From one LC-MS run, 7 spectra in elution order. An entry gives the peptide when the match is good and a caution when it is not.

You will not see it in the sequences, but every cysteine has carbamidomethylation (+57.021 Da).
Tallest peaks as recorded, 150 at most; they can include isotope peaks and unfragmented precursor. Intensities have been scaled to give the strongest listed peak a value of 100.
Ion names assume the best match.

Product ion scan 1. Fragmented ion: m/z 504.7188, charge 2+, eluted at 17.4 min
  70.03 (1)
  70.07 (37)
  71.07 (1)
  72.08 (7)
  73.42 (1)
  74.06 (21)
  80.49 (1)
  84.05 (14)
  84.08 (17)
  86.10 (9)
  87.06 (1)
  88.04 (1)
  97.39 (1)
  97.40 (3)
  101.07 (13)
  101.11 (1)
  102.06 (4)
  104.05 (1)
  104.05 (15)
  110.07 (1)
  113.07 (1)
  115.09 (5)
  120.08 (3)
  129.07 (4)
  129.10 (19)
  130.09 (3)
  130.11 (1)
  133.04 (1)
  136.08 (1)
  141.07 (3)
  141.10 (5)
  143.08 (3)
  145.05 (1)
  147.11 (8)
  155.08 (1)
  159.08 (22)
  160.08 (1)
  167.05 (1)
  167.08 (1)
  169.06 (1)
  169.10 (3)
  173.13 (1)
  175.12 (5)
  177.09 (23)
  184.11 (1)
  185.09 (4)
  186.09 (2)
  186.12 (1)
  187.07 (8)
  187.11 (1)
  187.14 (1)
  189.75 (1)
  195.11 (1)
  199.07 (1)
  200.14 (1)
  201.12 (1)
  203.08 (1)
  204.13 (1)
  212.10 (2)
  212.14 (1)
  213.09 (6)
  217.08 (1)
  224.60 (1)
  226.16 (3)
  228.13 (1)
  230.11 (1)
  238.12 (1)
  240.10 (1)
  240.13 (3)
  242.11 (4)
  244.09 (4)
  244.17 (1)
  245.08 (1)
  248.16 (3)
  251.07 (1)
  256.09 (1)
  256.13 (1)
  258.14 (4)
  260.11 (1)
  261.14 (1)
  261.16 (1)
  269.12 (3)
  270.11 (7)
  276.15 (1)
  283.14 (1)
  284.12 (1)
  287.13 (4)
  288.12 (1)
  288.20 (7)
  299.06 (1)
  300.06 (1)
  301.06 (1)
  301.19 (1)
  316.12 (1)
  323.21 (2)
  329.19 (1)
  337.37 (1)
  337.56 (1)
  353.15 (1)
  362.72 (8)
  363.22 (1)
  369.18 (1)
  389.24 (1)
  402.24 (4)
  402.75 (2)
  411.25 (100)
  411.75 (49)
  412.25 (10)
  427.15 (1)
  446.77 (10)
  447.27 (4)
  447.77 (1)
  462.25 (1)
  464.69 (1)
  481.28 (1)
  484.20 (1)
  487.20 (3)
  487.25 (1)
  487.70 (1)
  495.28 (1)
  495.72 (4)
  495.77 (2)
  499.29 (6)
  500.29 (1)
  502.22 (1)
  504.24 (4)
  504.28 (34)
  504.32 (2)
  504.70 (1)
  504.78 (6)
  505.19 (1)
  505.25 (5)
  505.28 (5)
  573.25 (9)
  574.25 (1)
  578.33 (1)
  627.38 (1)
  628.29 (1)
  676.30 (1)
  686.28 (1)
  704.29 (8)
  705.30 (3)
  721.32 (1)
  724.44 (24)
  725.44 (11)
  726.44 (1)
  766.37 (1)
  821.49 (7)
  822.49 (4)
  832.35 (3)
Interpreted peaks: 177.09 is y2 +TG; 258.14 is b2 +KE; 502.22 is b4 +ED; 573.25 is b5 +A; 704.29 is b6 +M; 832.35 is b7 +Q; 159.08 is y2-H2O; 287.13 is y3-H2O; 288.12 is y3-NH3; 240.13 is b2-H2O; 369.18 is b3-H2O; 484.20 is b4-H2O; 686.28 is b6-H2O; 101.11 is a1; 676.30 is a6; 495.72 is parent-H2O^2; 74.06 is immonium T; 84.05 is immonium E-H2O; 84.08 is immonium K-NH3; 88.04 is immonium D; 101.07 is immonium Q; 102.06 is immonium E; 104.05 is immonium M; 160.08 is y2-H2O+i; 574.25 is b5+i; 705.30 is b6+i
Peptide: KEEDAMQTG
Assignment confidence: favoured

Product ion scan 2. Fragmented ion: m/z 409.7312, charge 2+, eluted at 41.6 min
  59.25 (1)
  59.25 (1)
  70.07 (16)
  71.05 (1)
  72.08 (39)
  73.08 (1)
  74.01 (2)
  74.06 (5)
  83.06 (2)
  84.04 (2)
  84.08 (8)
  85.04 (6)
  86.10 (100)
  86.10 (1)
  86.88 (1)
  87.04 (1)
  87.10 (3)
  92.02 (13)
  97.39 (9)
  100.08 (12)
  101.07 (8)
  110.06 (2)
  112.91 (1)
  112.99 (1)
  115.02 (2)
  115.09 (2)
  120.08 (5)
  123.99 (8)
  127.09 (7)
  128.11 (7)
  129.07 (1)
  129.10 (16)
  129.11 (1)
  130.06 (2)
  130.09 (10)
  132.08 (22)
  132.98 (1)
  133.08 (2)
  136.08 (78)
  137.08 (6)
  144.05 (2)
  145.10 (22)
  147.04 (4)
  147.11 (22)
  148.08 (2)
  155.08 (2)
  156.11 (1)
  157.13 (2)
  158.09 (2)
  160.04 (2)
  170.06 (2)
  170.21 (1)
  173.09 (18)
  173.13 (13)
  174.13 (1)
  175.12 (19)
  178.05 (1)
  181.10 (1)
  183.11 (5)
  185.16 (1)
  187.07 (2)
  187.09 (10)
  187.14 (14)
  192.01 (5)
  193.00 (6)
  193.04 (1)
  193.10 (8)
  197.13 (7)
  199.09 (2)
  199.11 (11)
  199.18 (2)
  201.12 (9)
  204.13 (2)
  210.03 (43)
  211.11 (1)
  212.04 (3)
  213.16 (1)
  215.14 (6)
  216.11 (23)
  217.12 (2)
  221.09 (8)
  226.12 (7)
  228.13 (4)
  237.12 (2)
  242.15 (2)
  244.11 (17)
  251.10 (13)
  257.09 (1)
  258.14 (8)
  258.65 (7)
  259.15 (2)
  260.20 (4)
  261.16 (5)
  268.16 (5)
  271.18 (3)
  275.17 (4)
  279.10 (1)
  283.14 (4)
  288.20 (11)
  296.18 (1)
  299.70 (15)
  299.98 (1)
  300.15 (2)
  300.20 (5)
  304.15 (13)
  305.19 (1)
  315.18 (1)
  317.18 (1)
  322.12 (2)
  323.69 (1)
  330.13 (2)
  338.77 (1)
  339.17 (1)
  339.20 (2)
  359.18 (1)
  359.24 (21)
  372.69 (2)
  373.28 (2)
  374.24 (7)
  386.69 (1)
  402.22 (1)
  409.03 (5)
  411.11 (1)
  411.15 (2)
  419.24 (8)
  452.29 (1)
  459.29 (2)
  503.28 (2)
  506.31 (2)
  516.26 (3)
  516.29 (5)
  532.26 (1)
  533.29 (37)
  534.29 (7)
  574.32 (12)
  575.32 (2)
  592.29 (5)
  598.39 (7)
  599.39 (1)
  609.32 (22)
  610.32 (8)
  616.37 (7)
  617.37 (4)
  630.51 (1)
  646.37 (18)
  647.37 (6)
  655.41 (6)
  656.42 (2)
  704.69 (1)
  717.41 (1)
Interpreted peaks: 175.12 is y1 +R; 288.20 is y2 +L; 419.24 is y3 +M; 533.29 is y4 +N; 646.37 is y5 +I; 323.69 is y5^2; 173.09 is b2 +AT; 158.09 is y1-NH3; 271.18 is y2-NH3; 402.22 is y3-NH3; 516.26 is y4-NH3; 315.18 is y5-NH3^2; 155.08 is b2-H2O; 268.16 is b3-H2O; 145.10 is a2; 359.18 is internal INM; 74.06 is immonium T; 86.10 is immonium L/I; 534.29 is y4+i; 647.37 is y5+i
Peptide: ATINMLR
Assignment confidence: probable
PTMs: none
Organism: Porites lobata

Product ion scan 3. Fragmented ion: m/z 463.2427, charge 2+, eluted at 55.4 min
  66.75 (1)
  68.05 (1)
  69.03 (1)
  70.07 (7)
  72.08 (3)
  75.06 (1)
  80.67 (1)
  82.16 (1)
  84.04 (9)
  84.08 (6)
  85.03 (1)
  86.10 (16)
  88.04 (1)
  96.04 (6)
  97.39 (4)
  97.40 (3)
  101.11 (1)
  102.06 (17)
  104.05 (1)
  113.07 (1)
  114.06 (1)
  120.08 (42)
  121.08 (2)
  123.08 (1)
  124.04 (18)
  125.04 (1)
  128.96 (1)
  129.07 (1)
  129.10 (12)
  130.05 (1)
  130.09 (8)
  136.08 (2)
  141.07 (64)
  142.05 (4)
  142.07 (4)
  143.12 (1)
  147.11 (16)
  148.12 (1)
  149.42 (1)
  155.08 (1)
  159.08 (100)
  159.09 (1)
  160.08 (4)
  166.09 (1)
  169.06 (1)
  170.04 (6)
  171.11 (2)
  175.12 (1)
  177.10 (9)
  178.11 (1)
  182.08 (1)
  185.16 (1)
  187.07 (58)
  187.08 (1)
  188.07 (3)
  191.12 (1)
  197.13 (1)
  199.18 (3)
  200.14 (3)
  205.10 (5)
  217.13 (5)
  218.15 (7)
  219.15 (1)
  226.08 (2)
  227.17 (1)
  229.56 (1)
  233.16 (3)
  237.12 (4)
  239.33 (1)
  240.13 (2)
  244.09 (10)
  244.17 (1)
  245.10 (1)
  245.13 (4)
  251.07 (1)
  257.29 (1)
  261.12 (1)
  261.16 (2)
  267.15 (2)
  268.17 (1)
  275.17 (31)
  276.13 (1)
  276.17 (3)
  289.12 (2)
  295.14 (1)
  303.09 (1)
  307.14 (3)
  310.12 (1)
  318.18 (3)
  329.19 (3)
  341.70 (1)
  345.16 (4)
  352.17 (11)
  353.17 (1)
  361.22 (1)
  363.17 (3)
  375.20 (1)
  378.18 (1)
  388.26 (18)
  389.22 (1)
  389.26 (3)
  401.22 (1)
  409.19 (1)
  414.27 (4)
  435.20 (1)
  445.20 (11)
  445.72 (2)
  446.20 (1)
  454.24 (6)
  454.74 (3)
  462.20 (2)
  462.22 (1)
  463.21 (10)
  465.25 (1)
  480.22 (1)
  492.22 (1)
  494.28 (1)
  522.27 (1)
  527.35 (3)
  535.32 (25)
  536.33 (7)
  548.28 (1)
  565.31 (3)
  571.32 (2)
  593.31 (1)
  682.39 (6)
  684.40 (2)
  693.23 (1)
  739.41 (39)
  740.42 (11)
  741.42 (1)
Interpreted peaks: 147.11 is y1 +K; 388.26 is y3 +QL; 535.32 is y4 +F; 268.17 is y4^2; 682.39 is y5 +F; 341.70 is y5^2; 739.41 is y6 +G; 187.07 is b2 +AD; 244.09 is b3 +G; 129.10 is y1-H2O; 130.09 is y1-NH3; 169.06 is b2-H2O; 226.08 is b3-H2O; 159.08 is a2; 454.24 is parent-H2O^2; 177.10 is internal GF-CO; 205.10 is internal GF; 267.15 is internal FF-CO; 276.13 is internal FQ; 295.14 is internal FF; 352.17 is internal GFF; 389.22 is internal FQL; 480.22 is internal GFFQ; 84.04 is immonium Q-NH3; 84.08 is immonium K-NH3; 86.10 is immonium L/I; 88.04 is immonium D; 101.11 is immonium K; 120.08 is immonium F; 121.08 is immonium F+i; 148.12 is y1+i; 160.08 is a2+i; 178.11 is internal GF-CO+i; 188.07 is b2+i; 245.10 is b3+i; 353.17 is internal GFF+i; 389.26 is y3+i; 454.74 is parent-H2O^2+i; 536.33 is y4+i; 740.42 is y6+i; 741.42 is y6+2i
Peptide: ADGFFQLK
Assignment confidence: favoured

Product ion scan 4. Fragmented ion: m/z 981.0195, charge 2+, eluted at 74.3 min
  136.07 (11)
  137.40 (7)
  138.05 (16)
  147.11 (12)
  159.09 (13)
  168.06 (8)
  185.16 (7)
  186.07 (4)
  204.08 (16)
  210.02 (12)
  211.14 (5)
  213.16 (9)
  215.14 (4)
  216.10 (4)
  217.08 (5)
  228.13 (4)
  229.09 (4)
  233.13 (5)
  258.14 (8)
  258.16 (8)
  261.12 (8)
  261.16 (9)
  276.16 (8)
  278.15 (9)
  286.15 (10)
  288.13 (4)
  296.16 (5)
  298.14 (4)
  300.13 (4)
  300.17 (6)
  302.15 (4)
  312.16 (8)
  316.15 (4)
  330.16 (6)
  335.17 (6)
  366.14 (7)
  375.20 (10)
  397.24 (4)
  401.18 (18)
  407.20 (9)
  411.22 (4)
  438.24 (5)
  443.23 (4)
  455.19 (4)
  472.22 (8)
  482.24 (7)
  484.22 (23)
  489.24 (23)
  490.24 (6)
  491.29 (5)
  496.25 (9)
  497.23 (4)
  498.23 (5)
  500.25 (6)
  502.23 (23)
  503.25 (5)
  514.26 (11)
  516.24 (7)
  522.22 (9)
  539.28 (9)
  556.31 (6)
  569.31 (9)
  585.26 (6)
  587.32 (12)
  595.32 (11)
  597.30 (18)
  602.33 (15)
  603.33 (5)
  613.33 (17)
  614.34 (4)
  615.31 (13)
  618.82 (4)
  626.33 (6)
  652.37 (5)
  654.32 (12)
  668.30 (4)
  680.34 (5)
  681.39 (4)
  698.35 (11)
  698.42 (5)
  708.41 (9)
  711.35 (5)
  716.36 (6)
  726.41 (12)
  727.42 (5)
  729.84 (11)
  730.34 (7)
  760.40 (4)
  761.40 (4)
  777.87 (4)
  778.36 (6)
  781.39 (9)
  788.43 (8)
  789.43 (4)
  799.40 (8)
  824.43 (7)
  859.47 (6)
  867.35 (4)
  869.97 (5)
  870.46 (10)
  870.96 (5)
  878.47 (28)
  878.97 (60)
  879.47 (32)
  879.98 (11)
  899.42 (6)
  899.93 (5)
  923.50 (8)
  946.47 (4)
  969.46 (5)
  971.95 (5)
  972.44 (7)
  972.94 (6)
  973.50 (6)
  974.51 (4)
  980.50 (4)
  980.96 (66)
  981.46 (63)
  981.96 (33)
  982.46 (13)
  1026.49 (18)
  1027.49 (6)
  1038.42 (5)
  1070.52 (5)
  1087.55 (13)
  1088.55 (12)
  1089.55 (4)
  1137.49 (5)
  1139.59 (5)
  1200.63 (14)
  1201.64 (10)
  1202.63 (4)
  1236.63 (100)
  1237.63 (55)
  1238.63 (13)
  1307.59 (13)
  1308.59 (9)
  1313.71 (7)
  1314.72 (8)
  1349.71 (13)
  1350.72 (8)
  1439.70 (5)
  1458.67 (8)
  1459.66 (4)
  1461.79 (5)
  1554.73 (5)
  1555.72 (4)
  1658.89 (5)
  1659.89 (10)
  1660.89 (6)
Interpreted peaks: nothing assigned
Peptide: no peptide assigned
Several fragments fit a peptide of similar m/z: FGPPTFLLNNASVINNNK [z=2] - 147.11 is y1; 261.16 is y2; 302.15 is b3; 375.20 is y3; 489.24 is y4; 500.25 is b5; 602.33 is y5; 788.43 is y7; 859.47 is y8; 973.50 is y9; 1087.55 is y10; 1200.63 is y11; 1313.71 is y12; 1658.89 is y15

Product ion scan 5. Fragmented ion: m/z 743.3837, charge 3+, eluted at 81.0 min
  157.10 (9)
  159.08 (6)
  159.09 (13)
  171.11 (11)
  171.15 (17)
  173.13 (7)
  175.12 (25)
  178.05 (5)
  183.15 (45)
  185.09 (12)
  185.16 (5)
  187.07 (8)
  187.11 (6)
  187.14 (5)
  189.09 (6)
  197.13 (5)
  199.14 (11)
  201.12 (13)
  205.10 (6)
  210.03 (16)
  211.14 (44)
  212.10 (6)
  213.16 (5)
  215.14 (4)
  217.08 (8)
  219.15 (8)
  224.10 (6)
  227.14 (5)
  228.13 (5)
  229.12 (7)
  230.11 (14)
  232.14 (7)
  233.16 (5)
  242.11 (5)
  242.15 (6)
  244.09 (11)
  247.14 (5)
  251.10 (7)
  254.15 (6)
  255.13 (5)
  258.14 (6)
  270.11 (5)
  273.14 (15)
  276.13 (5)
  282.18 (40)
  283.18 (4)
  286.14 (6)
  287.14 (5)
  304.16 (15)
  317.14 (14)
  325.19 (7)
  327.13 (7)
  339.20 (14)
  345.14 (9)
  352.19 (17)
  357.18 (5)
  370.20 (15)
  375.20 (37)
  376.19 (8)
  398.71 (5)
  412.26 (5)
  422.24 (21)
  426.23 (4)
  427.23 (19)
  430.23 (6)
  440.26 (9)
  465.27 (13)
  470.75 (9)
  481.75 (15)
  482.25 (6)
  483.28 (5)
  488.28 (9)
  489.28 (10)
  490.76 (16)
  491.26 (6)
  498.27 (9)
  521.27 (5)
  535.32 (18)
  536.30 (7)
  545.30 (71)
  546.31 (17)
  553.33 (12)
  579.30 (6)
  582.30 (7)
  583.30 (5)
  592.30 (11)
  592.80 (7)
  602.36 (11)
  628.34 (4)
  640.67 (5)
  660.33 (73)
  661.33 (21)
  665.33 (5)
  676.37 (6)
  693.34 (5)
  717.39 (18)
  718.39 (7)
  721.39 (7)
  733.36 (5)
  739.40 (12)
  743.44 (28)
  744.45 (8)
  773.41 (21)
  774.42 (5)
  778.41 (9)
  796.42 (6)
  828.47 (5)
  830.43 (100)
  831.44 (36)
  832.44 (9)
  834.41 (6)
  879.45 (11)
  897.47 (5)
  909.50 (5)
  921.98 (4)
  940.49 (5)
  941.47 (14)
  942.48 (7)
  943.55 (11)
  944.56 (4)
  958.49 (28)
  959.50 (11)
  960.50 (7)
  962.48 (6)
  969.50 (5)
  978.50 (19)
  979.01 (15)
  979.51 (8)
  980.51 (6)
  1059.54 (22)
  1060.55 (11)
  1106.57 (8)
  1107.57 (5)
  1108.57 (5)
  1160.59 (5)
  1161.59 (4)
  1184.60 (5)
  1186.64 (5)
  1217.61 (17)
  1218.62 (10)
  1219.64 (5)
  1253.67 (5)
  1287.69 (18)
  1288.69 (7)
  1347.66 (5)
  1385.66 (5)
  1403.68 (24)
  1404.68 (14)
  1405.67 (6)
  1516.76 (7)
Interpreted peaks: nothing assigned
Peptide: no peptide assigned
Several fragments fit a peptide of similar m/z: VVTDQLLDLLNSR [z=2] - 175.12 is y1; 199.14 is b2; 376.19 is y3; 489.28 is y4; 602.36 is y5; 717.39 is y6; 943.55 is y8; 1186.64 is y10; 1287.69 is y11

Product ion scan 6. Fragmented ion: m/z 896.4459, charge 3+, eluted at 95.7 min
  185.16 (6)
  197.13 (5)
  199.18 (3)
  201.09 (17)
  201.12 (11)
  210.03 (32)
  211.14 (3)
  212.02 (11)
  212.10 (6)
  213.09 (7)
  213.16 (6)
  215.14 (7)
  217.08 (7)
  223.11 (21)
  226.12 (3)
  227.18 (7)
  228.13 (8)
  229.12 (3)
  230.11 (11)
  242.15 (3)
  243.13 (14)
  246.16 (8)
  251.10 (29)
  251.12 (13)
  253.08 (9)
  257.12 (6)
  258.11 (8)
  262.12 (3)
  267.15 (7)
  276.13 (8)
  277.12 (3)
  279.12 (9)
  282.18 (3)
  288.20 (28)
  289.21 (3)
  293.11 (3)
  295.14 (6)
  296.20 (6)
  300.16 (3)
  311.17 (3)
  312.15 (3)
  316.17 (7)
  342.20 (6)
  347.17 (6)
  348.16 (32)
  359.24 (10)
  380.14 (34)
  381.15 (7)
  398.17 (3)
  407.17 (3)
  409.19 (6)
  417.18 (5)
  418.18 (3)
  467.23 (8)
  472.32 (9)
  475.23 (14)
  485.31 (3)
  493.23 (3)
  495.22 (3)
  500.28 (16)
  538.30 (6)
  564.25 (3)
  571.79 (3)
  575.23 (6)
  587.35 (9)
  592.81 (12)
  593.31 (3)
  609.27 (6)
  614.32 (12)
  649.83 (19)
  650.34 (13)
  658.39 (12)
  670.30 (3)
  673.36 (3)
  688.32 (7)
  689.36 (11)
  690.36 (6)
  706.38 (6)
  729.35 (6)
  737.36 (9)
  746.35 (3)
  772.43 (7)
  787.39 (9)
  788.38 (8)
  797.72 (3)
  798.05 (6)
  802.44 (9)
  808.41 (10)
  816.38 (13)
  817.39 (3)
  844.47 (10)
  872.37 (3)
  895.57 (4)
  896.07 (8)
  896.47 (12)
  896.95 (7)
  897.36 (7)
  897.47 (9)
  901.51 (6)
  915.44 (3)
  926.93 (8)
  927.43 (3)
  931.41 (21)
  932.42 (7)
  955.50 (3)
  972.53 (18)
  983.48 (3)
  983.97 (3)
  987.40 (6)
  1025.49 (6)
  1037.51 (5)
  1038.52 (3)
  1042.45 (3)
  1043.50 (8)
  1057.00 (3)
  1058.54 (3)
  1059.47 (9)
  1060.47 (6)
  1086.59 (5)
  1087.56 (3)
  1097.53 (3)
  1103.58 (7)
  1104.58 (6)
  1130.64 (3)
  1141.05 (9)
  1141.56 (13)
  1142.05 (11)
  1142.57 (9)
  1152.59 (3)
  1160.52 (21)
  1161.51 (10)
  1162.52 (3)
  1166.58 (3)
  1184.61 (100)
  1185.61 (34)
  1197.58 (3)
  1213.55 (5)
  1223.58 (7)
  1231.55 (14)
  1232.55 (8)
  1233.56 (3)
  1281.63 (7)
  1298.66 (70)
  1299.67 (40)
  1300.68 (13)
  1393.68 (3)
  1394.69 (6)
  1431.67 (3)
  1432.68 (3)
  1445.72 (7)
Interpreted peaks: nothing assigned
Peptide: no confident match
Several fragments fit a peptide of similar m/z: AEFFNPDQWADLLAR [z=2] - 201.09 is b2; 246.16 is y2; 348.16 is b3; 359.24 is y3; 472.32 is y4; 495.22 is b4; 587.35 is y5; 609.27 is b5; 658.39 is y6; 844.47 is y7; 972.53 is y8; 1184.61 is y10; 1445.72 is y12

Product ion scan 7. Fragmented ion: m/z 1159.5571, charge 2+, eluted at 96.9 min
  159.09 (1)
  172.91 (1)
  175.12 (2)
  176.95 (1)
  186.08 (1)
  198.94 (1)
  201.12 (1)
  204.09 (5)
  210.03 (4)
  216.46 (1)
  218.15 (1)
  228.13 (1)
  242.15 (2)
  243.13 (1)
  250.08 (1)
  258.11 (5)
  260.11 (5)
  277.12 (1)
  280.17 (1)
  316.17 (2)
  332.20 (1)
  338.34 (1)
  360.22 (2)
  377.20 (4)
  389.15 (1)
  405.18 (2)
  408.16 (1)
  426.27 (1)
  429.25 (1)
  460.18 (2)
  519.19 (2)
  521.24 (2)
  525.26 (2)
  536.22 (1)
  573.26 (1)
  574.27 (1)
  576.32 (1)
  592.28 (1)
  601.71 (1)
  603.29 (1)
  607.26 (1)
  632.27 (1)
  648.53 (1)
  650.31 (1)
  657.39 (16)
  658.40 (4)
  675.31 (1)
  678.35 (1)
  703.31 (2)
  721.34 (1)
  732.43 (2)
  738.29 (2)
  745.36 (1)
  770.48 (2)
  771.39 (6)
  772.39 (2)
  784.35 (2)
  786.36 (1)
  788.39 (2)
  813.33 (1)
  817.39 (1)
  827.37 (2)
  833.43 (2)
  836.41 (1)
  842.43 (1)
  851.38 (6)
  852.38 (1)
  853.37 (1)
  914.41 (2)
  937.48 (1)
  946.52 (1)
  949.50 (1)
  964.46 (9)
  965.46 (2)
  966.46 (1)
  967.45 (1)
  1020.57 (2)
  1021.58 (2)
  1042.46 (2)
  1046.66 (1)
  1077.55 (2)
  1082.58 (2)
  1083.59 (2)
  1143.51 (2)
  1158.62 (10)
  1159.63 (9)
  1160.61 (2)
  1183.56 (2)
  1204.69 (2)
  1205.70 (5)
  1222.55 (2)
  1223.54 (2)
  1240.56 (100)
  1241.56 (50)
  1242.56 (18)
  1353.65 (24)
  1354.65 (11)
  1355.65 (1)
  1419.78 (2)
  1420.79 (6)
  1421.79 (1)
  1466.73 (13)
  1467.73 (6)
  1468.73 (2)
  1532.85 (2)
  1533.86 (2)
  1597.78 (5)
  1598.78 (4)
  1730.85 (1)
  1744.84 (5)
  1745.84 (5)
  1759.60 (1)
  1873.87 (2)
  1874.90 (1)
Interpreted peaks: nothing assigned
Peptide: no reliable match

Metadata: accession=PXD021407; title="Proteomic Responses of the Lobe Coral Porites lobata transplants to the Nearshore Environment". The origin of the sample is Porites lobata. The proteins were cleaved with trypsin. How were the spectra acquired? On Q Exactive, using HCD.